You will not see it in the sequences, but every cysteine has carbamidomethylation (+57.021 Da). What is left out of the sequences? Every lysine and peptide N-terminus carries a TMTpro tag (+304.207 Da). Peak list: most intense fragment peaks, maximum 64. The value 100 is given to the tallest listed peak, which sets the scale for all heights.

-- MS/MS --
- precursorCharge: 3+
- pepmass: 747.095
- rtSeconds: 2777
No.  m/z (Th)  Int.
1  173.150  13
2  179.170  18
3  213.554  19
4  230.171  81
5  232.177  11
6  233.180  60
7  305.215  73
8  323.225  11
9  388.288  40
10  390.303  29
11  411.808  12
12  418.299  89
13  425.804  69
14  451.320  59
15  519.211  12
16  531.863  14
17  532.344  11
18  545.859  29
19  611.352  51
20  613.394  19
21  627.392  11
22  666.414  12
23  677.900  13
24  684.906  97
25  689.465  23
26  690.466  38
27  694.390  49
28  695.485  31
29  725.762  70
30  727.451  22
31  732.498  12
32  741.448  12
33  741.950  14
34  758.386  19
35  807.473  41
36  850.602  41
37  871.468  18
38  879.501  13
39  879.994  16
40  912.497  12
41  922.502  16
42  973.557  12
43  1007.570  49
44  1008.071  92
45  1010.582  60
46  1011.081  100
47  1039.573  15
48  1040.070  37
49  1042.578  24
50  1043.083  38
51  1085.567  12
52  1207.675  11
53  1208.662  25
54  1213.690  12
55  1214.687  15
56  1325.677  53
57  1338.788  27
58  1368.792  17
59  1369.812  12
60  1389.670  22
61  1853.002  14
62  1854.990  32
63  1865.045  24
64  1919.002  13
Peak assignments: [(305.215, "intact tag"), (390.303, "a1"), (418.299, "b1"), (425.804, "b2++"), (451.320, "y1"), (519.211, "internal PE[+14.0157]YD"), (545.859, "b4++"), (611.352, "y2"), (627.392, "b5++"), (684.906, "b6++"), (694.390, "y3-CH4SO"), (725.762, "precursor-CH4SO+++"), (741.448, "b7++"), (741.950, "b7++ isotope"), (758.386, "y3"), (807.473, "y4-CH4SO"), (850.602, "b2"), (871.468, "y4"), (922.502, "y5-CH4SO"), (1085.567, "y6-CH4SO"), (1325.677, "y8-CH4SO"), (1368.792, "b6"), (1389.670, "y8")]
Top candidate: LKPE[+14.0157]YDIM[+15.9949]CK
P(correct): 90%
Backbone bonds with an ion: 8 of 9; From protein: Obg-like ATPase 1 (OLA1, Q9NTK5); Position in protein: 179-188; Species: Homo sapiens

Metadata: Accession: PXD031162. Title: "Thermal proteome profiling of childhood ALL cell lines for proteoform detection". The sample is from Homo sapiens. The sample: material: cells; health: childhood B cell precursor acute lymphoblastic leukemia; extract: soluble protein after heat treatment; fraction: 55. Enzyme: trypsin. MS2 spectra: HCD, acquired on Q Exactive HF.